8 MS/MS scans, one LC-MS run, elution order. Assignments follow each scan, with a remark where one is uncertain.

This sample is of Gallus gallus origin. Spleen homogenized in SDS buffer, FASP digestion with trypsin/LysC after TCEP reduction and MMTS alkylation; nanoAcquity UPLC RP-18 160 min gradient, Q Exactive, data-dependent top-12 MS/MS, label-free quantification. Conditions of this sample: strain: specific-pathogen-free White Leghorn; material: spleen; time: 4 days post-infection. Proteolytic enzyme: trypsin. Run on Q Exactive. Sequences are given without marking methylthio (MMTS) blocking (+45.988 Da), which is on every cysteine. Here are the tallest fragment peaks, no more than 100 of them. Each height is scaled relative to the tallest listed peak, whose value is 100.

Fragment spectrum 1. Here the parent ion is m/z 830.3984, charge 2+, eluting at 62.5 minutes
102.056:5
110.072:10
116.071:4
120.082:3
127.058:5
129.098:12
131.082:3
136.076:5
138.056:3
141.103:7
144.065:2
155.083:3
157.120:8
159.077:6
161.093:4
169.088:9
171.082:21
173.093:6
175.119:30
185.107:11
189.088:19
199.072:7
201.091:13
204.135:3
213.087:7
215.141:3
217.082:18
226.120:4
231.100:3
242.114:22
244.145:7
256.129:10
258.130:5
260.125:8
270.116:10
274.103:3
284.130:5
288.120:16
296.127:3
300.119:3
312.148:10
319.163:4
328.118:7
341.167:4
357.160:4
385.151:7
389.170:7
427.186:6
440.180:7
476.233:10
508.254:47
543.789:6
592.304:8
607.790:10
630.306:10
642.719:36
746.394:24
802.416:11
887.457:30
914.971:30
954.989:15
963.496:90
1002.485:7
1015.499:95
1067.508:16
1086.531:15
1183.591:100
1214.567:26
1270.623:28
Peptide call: TSAESPAPGDAMQLGAR isolated at M+1 (prob. 99%)
Chemical formula: C67H111N21O26S
Backbone bonds with an ion: 8 of 16
From protein: Rho guanine nucleotide exchange factor 12 (ARHGEF12, A0A8V1A4M4)
Protein positions: 1374-1390
Taxon: Gallus gallus
Fragment ions: 1183.591 [y12+]; 1015.499 [y10+]; 508.254 [y10++]; 175.119 [y1+]; 1270.623 [y13+]; 746.394 [y7+]; 242.114 [b3-H2O+]; 189.088 [b2+]; 217.082 [int(ES)]; 288.120 [int(SAE)]; 1086.531 [y11+]; 256.129 [int(SPA)]; 592.304 [y12++]; 260.125 [b3+]; 389.170 [b4+]; 199.072 [int(ES-H2O)]; 159.077 [int(SA)]; 102.056 [imm(E)]; 161.093 [a2+]; 226.120 [int(APG)]; 131.082 [int(SA-CO)]; 155.083 [int(PG)]

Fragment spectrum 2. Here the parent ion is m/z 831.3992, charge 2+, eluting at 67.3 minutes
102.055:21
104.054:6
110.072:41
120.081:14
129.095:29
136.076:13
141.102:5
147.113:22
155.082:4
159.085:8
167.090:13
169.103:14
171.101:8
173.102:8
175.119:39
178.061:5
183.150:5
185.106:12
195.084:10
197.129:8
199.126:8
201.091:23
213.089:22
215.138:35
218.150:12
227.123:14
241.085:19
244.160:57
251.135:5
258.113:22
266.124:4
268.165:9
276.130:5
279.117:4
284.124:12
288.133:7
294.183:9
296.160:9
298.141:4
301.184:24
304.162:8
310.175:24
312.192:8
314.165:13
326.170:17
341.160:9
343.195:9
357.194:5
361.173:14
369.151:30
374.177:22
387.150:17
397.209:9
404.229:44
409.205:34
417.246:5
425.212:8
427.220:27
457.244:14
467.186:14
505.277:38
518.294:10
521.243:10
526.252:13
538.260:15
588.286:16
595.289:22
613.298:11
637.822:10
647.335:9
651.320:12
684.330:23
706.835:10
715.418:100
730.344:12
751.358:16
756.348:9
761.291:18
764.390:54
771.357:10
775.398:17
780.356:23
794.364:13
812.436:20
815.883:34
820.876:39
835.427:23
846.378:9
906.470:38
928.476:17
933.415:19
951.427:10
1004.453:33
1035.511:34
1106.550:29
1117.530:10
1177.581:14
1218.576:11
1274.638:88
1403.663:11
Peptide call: QEEPAAEAAPELSYR isolated at M+1 (prob. 99%)
Chemical formula: C71H109N19O27
Backbone bonds with an ion: 10 of 14
From protein: H/ACA ribonucleoprotein complex subunit 2 (NHP2, A0A8V0YDL2)
Protein positions: 6-20
Taxon: Gallus gallus
Fragment ions: 1274.638 [y12+]; 764.390 [y6+]; 175.119 [y1+]; 906.470 [y8+]; 1035.511 [y9+]; 1106.550 [y10+]; 427.220 [int(PELS)]; 835.427 [y7+]; 258.113 [b2+]; 102.055 [imm(E)]; 241.085 [b2-NH3+]; 387.150 [b3+]; 1177.581 [y11+]; 136.076 [imm(Y)]; 1403.663 [y13+]; 1218.576 [b12-H2O+]; 637.822 [y12++]; 425.212 [y3+]; 298.141 [int(EPA)]

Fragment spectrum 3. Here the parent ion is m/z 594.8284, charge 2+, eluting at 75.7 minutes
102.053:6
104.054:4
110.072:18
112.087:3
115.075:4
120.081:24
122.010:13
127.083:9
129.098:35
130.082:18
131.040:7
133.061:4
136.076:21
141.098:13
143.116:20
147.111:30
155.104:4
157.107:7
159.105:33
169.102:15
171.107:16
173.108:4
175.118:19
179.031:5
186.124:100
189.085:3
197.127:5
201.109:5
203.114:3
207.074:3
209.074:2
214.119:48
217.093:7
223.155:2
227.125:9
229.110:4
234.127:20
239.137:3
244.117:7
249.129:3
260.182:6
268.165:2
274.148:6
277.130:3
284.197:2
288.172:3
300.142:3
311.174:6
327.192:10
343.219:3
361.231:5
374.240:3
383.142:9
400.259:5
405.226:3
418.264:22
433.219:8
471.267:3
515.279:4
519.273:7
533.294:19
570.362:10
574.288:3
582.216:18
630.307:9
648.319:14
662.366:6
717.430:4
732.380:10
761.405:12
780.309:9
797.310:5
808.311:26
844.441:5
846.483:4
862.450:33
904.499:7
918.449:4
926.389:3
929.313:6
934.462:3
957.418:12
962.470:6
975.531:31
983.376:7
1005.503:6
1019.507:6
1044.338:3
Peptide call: NVITLDN(+0.98)GTLK (prob. 99%)
Chemical formula: C51H89N13O19
Error: +2.1 ppm
Backbone bonds with an ion: 7 of 10
Fragment ions: 186.124 [a2+]; 214.119 [b2+]; 862.450 [y8+]; 975.531 [y9+]; 147.111 [y1+]; 418.264 [y4+]; 533.294 [y5+]; 648.319 [y6+]; 761.405 [y7+]; 630.307 [y6-H2O+]; 844.441 [y8-H2O+]; 400.259 [y4-H2O+]; 515.279 [y5-H2O+]

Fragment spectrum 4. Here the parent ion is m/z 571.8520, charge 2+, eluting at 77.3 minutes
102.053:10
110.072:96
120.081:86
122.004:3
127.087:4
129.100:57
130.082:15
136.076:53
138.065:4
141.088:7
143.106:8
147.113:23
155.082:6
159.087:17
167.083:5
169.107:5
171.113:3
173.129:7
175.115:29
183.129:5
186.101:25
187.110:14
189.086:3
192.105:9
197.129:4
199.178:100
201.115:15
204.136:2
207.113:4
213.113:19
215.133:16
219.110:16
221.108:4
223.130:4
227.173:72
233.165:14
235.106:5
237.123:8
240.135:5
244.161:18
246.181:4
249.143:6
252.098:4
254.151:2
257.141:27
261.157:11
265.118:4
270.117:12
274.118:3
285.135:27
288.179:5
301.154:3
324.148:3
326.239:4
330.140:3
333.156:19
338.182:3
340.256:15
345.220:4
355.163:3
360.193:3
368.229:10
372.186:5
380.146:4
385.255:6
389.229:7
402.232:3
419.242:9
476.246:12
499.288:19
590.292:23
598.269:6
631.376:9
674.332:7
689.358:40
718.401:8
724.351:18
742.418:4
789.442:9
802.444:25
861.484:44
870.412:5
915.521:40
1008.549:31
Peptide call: LILLVNSQNK isolated at M+1 (prob. 99%)
Chemical formula: C51H92N14O15
Backbone bonds with an ion: 7 of 9
Fragment ions: 199.178 [a2+]; 227.173 [b2+]; 915.521 [y8+]; 689.358 [y6+]; 802.444 [y7+]; 147.113 [y1+]; 590.292 [y5+]; 340.256 [b3+]; 476.246 [y4+]; 261.157 [y2+]; 372.186 [y3-NH3+]; 330.140 [int(NSQ)]

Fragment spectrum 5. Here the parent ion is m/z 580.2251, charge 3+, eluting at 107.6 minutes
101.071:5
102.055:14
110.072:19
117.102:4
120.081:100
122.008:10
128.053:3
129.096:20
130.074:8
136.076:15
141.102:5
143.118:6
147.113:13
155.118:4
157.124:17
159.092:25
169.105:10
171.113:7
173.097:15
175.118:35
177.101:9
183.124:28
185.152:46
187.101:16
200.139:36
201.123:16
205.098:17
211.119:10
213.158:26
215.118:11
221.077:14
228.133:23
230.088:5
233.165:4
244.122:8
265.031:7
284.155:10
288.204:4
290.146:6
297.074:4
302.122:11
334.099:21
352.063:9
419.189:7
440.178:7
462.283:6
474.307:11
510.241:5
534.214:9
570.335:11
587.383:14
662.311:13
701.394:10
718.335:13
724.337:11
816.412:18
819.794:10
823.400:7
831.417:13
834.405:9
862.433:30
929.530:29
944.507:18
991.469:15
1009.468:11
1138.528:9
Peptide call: VCDSCFESIKDEDR isolated at M+1 (prob. 99%)
Chemical formula: C68H108N18O27S4
Backbone bonds with an ion: 9 of 13
Fragment ions: 120.081 [imm(F)]; 175.118 [y1+]; 862.433 [y7+]; 991.469 [y8+]; 102.055 [imm(E)]; 221.077 [a2+]; 662.311 [y5+]; 819.794 [y13++]; 352.063 [int(CDS)]; 534.214 [y4+]; 1138.528 [y9+]; 419.189 [y3+]; 290.146 [y2+]

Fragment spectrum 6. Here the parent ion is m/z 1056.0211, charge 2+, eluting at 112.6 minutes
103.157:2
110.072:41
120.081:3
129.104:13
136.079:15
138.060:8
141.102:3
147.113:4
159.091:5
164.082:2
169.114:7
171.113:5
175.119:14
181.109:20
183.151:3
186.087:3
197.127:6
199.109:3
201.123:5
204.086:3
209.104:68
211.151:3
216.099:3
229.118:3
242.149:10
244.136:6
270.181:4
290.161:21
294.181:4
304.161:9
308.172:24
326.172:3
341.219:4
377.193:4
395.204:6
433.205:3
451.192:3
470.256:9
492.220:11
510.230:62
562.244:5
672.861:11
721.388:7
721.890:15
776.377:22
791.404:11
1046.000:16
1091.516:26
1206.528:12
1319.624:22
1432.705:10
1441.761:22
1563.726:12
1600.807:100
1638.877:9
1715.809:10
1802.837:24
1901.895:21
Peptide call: HAVSDPAILDSLDLTEEER isolated at M+1 (prob. 99%)
Chemical formula: C89H144N24O35
Backbone bonds with an ion: 13 of 18
From protein: Eukaryotic translation initiation factor 2 subunit 1 (EIF2S1, Q5ZLX2)
Protein positions: 155-173
Taxon: Gallus gallus
Fragment ions: 1600.807 [y14+]; 209.104 [b2+]; 510.230 [b5+]; 110.072 [imm(H)]; 1091.516 [y9+]; 1802.837 [y16+]; 308.172 [b3+]; 776.377 [y6+]; 1319.624 [y11+]; 290.161 [b3-H2O+]; 181.109 [a2+]; 175.119 [y1+]; 1206.528 [y10+]; 492.220 [b5-H2O+]; 791.404 [b8+]; 1432.705 [y12+]; 1715.809 [y15+]; 304.161 [y2+]; 395.204 [b4+]; 171.113 [int(AV)]; 562.244 [y4+]; 201.123 [int(SL)]; 377.193 [b4-H2O+]; 229.118 [int(LD)]; 433.205 [y3+]

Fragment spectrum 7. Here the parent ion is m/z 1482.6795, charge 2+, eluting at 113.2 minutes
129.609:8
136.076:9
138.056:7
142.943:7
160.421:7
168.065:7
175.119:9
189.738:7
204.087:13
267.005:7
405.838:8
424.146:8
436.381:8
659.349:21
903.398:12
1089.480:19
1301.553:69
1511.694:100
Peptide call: LLNQEEGEYYNVPIPDADEDGNAELR isolated at M+1 (prob. 50%)
Fragment ions: 1511.694 [y14+]; 1301.553 [y12+]; 659.349 [y6+]; 1089.480 [y10+]; 136.076 [imm(Y)]; 175.119 [y1+]

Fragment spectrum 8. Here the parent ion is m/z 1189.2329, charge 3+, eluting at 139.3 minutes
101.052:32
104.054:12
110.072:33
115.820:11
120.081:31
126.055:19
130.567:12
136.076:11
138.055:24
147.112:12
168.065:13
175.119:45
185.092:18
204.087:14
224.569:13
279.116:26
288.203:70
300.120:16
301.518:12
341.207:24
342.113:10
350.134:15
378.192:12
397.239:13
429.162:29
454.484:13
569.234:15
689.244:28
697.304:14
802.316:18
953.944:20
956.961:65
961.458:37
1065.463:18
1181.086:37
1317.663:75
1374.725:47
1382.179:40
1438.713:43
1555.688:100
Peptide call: SPDEMELEEGSGLFVAQAGGADPDKYQGVIADLR isolated at M+1 (prob. 90%)
Chemical formula: C153H238N40O56S
Backbone bonds with an ion: 9 of 33
Fragment ions: 1317.663 [y26++]; 288.203 [y2+]; 1374.725 [y12+]; 175.119 [y1+]; 1438.713 [y28++]; 1382.179 [y27++]; 120.081 [imm(F)]; 429.162 [b4+]; 689.244 [b6+]; 185.092 [b2+]; 300.120 [b3+]; 104.054 [imm(M)]; 136.076 [imm(Y)]